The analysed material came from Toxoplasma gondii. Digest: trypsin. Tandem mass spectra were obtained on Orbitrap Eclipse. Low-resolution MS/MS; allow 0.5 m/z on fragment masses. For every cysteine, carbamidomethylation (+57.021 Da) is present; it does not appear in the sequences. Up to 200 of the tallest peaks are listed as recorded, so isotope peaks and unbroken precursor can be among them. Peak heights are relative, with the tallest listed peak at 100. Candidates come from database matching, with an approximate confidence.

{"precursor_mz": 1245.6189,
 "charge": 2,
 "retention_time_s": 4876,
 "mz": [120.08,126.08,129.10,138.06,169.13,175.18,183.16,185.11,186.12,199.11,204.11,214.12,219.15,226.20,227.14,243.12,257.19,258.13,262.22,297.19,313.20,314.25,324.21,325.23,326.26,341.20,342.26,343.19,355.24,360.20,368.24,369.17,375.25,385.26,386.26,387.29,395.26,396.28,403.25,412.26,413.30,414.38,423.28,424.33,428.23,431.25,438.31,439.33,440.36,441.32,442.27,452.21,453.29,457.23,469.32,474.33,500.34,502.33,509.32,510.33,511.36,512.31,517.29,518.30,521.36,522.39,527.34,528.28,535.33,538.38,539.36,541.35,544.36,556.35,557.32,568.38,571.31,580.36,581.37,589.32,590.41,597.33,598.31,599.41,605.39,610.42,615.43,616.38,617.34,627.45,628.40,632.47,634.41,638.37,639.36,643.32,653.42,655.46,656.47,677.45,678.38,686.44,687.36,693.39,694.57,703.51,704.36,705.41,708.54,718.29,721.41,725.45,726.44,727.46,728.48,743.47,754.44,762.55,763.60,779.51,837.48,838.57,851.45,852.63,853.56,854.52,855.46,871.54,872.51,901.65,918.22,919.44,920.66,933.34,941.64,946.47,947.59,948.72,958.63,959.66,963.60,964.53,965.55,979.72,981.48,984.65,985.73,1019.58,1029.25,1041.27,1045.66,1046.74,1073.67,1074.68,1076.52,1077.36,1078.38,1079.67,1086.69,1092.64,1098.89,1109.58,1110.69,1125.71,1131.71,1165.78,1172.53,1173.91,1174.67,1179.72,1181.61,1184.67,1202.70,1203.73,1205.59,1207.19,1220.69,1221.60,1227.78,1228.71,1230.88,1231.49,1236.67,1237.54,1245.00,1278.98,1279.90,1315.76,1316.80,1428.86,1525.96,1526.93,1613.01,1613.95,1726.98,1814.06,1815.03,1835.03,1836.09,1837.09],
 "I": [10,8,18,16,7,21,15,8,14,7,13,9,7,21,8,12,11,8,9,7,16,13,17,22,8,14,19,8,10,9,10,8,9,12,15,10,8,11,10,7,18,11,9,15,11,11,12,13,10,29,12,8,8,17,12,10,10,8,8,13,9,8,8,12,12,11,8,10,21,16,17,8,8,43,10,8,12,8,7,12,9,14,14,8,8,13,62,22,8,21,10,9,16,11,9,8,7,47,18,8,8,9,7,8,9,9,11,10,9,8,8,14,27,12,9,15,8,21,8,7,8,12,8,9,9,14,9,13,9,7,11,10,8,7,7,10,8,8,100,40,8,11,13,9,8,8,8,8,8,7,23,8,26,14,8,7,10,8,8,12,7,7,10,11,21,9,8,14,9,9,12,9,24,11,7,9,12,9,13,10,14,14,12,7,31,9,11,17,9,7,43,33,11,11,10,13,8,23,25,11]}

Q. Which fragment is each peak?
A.
  958.63 y8+
  1525.96 y13+
  959.66 y8+ isotope
  1526.93 y13+ isotope
  1073.67 y9+
  1202.70 y10+
  175.18 y1+
  535.33 y4+
  762.55 y6+
  1315.76 y11+
  634.41 y5+
  1074.68 y9+ isotope
  965.55 b10+
  1814.06 y16+
  1236.67 precursor-H2O++
  518.30 y4-NH3+
  589.32 b6-NH3+
  1203.73 y10+ isotope
  1613.95 y14+ isotope
  1613.01 y14+
  474.33 b5-H2O+
  403.25 b4-H2O+
  1726.98 y15+
  1184.67 y10-H2O+
  262.22 y2+
  1316.80 y11+ isotope
  375.25 y3+
  677.45 b7+
  1815.03 y16+ isotope
  517.29 y4-H2O+
  1428.86 y12+
  941.64 y8-NH3+
  219.15 a2+

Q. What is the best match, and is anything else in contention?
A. FVSSANASNSPLLEDPVQVCLSR 99%

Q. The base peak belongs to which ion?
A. Ion y8+ is the peak at m/z 958.63: the last 8 residues (PVQVCLSR), charge 1+.

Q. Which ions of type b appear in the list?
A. b7 and b10.

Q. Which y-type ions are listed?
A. y1, y2, y3, y4, y5, y6, y8, y9, y10, y11, y12, y13, y14, y15 and y16.